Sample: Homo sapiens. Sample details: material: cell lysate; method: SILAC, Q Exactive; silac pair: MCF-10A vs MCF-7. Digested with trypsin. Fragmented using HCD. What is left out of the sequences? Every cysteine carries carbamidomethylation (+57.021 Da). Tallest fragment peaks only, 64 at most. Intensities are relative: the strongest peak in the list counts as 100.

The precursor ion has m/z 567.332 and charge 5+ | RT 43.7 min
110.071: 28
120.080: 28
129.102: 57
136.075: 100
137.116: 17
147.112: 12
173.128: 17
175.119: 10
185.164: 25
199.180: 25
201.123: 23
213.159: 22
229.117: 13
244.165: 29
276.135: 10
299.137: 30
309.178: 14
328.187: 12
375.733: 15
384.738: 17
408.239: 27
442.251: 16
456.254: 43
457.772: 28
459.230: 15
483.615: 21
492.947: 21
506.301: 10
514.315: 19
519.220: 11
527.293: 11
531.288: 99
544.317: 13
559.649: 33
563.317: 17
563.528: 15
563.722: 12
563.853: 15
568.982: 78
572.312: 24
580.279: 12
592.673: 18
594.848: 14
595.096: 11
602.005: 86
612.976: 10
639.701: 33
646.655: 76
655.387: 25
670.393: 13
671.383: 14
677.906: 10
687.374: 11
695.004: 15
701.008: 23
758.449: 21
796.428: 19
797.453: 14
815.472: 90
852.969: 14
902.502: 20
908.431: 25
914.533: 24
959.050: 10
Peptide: ALRDAKMDKAKIHDIVLVGGSTRIPK 90%
PTMs: none
Chemical formula: C124H218N38O35S
Calculated mass: 2831.6168 Da
Bond coverage: 12 of 25
Protein: Heat shock 70 kDa protein 1-like (HSPA1L, P34931)
Protein positions: 322-347
Protein's organism: Homo sapiens
Annotation:
110.071: immonium H
129.102: y1-H2O
147.112: y1
244.165: y2
328.187: internal DIV
408.239: y8^2
456.254: b4
457.772: y9^2
514.315: y10^2
527.293: b5
563.722: prec-H2O^5
563.853: y11^2
655.387: b6
671.383: b12^2
677.906: y13^2
758.449: y7
797.453: y8-H2O
815.472: y8
914.533: y9